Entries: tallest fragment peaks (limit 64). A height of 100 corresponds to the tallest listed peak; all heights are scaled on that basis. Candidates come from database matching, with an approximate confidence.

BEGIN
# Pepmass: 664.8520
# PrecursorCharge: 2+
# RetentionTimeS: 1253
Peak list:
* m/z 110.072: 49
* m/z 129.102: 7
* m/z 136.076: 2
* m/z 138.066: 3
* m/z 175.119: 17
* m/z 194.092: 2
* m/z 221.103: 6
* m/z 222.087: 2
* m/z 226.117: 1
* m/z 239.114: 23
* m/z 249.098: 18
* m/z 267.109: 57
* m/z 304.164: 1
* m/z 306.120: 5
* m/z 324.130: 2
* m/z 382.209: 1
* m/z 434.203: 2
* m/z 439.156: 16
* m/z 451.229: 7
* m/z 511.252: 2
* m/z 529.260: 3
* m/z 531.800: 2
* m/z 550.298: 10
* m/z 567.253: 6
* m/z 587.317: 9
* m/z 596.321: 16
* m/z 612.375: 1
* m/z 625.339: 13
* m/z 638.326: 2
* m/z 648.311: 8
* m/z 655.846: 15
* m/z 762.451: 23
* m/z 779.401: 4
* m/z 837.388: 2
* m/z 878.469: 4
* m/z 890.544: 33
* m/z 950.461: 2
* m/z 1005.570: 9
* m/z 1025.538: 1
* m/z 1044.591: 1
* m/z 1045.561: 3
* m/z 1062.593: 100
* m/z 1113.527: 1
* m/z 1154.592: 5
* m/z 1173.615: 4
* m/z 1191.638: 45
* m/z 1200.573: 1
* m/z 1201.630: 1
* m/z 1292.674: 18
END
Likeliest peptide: HEGDKVIVFER, 0.99
Modified residues: none; Formula: C59H93N17O18; Precursor mass error: +0.8 ppm; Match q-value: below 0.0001; Protein match: 1,4-alpha-glucan-branching enzyme (SMACR_04163, A0A8S8ZS78); Protein positions: 611-621
Fragment assignments: 110.072 [imm. H], 175.119 [y1], 239.114 [a2], 249.098 [b2-H2O], 267.109 [b2], 304.164 [y2], 306.120 [b3-H2O], 324.130 [b3], 434.203 [y3-NH3], 439.156 [b4], 451.229 [y3], 531.800 [y9++], 550.298 [y4], 567.253 [b5], 587.317 [y10-H2O++], 596.321 [y10++], 648.311 [b6-H2O], 655.846 [parent-H2O++], 762.451 [y6], 779.401 [b7], 878.469 [b8], 890.544 [y7], 1005.570 [y8], 1025.538 [b9], 1044.591 [y9-H2O], 1045.561 [y9-NH3], 1062.593 [y9], 1154.592 [b10], 1173.615 [y10-H2O], 1191.638 [y10]

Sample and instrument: The sample was sourced from Sordaria macrospora. Experimental condition: strain: R19027 (wild type); genotype: wild type; genome: PRJNA391581; material: mycelium; time: 7 days; medium: BMM liquid medium; method: trypsin digestion, pH 8. The protease used was trypsin.